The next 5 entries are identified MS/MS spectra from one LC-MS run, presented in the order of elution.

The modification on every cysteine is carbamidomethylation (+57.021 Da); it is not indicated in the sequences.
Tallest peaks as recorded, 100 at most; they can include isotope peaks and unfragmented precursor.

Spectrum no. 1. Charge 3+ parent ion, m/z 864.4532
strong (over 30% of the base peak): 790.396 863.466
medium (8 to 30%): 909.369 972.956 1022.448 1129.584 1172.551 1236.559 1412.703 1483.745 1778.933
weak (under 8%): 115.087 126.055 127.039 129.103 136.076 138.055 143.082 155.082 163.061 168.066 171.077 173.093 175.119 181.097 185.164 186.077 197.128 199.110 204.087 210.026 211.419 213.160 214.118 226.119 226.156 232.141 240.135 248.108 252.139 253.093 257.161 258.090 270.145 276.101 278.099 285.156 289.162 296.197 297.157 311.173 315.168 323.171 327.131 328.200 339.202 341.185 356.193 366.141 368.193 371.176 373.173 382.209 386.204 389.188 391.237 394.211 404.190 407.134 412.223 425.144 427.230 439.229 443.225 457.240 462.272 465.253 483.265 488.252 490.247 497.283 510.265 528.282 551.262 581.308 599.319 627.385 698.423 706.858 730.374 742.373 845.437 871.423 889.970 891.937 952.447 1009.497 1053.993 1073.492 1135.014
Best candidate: AAAATAAAAAAPVVAPSDNETAAPSAPKK with an M+1 precursor [strong]
Calculated monoisotopic mass: 2589.3398 Da | Backbone bonds with an ion: 12 of 28 | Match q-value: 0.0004 | Observed mass: 2590.338 Da (M+1 peak) | Residues whose order the peaks leave open: P12-V14, P16-A22, P24-K29
Fragment ions: 627.39 = y6 | 698.42 = y7 | 1412.70 = y14 | 706.86 = y14^2 | 1483.75 = y15 | 742.37 = y15^2 | 1778.93 = y18 | 889.97 = y18^2 | 143.08 = b2 | 214.12 = b3 | 285.16 = b4 | 386.20 = b5 | 457.24 = b6 | 528.28 = b7 | 599.32 = b8 | 129.10 = y1-H2O | 368.19 = b5-H2O | 439.23 = b6-H2O | 510.27 = b7-H2O | 581.31 = b8-H2O | 115.09 = a2 | 257.16 = a4 | 240.14 = int AAP | 296.20 = int PVV | 311.17 = int AAAP | 315.17 = int AAAT | 339.20 = int AAPV | 341.19 = int TAAP | 373.17 = int ETAA

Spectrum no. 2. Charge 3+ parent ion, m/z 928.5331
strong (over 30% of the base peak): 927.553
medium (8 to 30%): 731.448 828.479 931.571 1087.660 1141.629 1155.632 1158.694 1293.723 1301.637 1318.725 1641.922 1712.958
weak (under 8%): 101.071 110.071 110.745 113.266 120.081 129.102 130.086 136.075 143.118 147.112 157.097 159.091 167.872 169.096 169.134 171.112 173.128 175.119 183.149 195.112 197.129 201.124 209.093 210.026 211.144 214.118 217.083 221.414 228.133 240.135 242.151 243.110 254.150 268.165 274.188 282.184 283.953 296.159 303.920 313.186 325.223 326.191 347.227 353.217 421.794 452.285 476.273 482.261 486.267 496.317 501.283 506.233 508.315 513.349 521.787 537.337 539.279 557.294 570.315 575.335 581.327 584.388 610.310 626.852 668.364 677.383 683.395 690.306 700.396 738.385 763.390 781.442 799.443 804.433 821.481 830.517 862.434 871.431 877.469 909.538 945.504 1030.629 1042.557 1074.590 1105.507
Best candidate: VPPTLKPEHAAPLLCAGVTVFAPLKR with an M+1 precursor [very strong]
Calculated monoisotopic mass: 2781.5728 Da | Backbone bonds with an ion: 14 of 25 | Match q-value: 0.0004 | Observed mass: 2782.577 Da (M+1 peak) | Residues whose order the peaks leave open: V1-P2, P3-L5, K6-A10, P12-L14, P23-K25
Fragment ions: 175.12 = y1 | 513.35 = y4 | 584.39 = y5 | 731.45 = y6 | 830.52 = y7 | 931.57 = y8 | 1030.63 = y9 | 1087.66 = y10 | 1158.69 = y11 | 1318.73 = y12 | 1641.92 = y15 | 821.48 = y15^2 | 1712.96 = y16 | 1293.72 = y24^2 | 197.13 = b2 | 508.32 = b5 | 1141.63 = b11 | 496.32 = y4-NH3 | 804.43 = b15-NH3^2 | 169.13 = a2 | 129.10 = int GV-CO | 157.10 = int GV | 169.10 = int AP | 173.13 = int VT-CO | 183.15 = int PL-CO | 195.11 = int PP | 201.12 = int VT | 211.14 = int PL | 228.13 = int AGV | 240.14 = int AAP | 296.16 = int PPT | 353.22 = int AAPL | 506.23 = int PEHAA | 537.34 = int PPTLK | 110.07 = imm H | 120.08 = imm F

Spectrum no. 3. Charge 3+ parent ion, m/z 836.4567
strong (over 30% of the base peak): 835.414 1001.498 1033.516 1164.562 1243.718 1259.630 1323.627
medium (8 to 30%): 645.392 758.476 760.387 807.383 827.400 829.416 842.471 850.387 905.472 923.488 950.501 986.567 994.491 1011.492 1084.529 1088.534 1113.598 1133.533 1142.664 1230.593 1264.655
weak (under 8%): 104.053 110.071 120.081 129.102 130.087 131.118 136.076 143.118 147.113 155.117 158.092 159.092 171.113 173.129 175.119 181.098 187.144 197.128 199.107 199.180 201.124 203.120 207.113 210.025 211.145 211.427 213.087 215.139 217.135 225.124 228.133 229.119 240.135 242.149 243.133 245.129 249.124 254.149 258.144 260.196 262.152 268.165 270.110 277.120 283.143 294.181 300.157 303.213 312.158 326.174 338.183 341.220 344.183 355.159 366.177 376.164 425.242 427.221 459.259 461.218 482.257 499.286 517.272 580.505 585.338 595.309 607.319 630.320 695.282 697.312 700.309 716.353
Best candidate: IQVEHPVTEMVTGVDLIKEQIK with an M+1 precursor [very strong]
Calculated monoisotopic mass: 2505.3513 Da | Backbone bonds with an ion: 12 of 21 | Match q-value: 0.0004 | Observed mass: 2506.348 Da (M+1 peak) | Residues whose order the peaks leave open: I1-Q2, E4-H5, P6-E9, G13-V14, D15-L16, K18-Q20
Fragment ions: 147.11 = y1 | 260.20 = y2 | 645.39 = y5 | 758.48 = y6 | 986.57 = y8 | 1142.66 = y10 | 1243.72 = y11 | 242.15 = b2 | 341.22 = b3 | 607.32 = b5 | 1033.52 = b9 | 517.27 = b9^2 | 1164.56 = b10 | 129.10 = y1-H2O | 130.09 = y1-NH3 | 499.29 = y4-H2O | 225.12 = b2-NH3 | 344.18 = b6-NH3^2 | 240.14 = int VTG-H2O | 258.14 = int VTG | 366.18 = int VEH | 427.22 = int PVTE | 104.05 = imm M | 110.07 = imm H

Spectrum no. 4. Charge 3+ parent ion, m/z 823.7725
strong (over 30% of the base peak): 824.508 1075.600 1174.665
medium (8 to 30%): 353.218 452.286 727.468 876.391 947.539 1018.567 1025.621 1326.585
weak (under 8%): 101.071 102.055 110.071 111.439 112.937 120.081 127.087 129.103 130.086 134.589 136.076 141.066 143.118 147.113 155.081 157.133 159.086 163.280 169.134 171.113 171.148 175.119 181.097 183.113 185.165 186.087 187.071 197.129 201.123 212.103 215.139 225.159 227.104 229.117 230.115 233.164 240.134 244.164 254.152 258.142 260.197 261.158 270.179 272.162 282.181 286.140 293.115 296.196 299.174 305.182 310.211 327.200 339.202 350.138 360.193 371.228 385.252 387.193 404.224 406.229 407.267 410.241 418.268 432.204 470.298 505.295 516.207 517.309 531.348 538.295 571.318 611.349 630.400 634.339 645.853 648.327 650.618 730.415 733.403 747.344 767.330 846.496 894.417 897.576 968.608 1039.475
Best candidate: EGYIHFFYEGTVGAGLPVLGTLK with an M+1 precursor [strong]
Calculated monoisotopic mass: 2467.2787 Da | Backbone bonds with an ion: 12 of 22 | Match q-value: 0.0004 | Observed mass: 2468.296 Da (M+1 peak) | Residues whose order the peaks leave open: E1-G2, I4-F6, Y8-V12, G15-L16, P17-V18, G20-T21
Fragment ions: 147.11 = y1 | 260.20 = y2 | 418.27 = y4 | 531.35 = y5 | 727.47 = y7 | 897.58 = y9 | 968.61 = y10 | 1025.62 = y11 | 187.07 = b2 | 350.14 = b3 | 747.34 = b6 | 894.42 = b7 | 129.10 = y1-H2O | 130.09 = y1-NH3 | 201.12 = y4-NH3^2 | 876.39 = b7-H2O | 1039.48 = b8-H2O | 1326.59 = b11-H2O | 102.06 = a1 | 186.09 = int GAG | 240.13 = int GTV-H2O | 258.14 = int GTV | 270.18 = int VLG | 272.16 = int LGT | 310.21 = int LPV | 339.20 = int AGLP | 371.23 = int VLGT | 432.20 = int HFF | 110.07 = imm H | 120.08 = imm F | 136.08 = imm Y

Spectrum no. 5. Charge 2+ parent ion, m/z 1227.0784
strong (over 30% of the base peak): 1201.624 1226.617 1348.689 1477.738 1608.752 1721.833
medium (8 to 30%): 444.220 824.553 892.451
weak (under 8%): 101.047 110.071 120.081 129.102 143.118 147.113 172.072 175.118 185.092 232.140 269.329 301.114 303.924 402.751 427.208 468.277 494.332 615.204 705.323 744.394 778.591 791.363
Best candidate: GNEMAEVLMEFPTLTMTLPDGR with an M+1 precursor [strong]
Calculated monoisotopic mass: 2451.1484 Da | Backbone bonds with an ion: 8 of 21 | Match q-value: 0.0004 | Observed mass: 2452.142 Da (M+1 peak) | Residues whose order the peaks leave open: G1-N2, M4-M9, P12-L18, P19-D20
Fragment ions: 175.12 = y1 | 232.14 = y2 | 444.22 = y4 | 1201.62 = y11 | 1348.69 = y12 | 1477.74 = y13 | 172.07 = b2 | 301.11 = b3 | 615.20 = b6-NH3 | 120.08 = imm F

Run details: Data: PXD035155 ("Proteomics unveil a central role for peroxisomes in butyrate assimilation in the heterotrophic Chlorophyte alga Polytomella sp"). The biological source of the sample is Polytomella sp. SAG 198.80. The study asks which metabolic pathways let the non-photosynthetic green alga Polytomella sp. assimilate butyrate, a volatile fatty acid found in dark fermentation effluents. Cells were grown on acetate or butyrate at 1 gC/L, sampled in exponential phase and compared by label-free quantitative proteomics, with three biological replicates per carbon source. Recorded for this sample: strain: SAG 198.80; material: cells; medium: HBP medium with butyrate (1 gC/L); time: exponential growth phase. The protease used was trypsin. Run on Q Exactive HF.